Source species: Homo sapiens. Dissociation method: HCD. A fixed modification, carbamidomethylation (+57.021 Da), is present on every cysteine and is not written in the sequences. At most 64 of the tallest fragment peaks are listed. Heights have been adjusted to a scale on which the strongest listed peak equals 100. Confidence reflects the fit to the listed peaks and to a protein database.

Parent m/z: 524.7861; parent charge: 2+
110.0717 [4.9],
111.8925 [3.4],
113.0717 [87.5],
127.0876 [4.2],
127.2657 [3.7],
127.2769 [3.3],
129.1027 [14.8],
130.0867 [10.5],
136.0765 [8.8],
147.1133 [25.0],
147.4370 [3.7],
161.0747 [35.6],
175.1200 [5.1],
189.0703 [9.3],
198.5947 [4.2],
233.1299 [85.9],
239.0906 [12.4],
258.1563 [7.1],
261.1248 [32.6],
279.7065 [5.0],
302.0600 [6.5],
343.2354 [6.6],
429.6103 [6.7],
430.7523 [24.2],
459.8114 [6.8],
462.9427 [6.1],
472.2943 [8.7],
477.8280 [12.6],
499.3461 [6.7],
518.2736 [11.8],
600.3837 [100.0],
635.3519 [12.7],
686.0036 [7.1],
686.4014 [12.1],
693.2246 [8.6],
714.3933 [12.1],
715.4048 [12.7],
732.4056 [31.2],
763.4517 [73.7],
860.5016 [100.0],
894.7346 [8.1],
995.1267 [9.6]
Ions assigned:
ion	m/z
y5	600.38
y7	860.50
int. PY-CO	233.13
y6	763.45
a2	161.07
int. PY	261.12
y1	147.11
y7 2+	430.75
y1-H2O	129.10
int. PYTRPV	714.39
int. PYTR	518.27
y1-NH3	130.09
b2	189.07
Imm-Y	136.08
int. TR	258.16
y3	343.24
Proposed sequence: GMPYTRPVK (0.99)
Modified residues: none
Monoisotopic mass: 1047.5535 Da
Precursor error: +3.9 ppm
Taxon: Homo sapiens
Precursor neutral mass: 1047.558 Da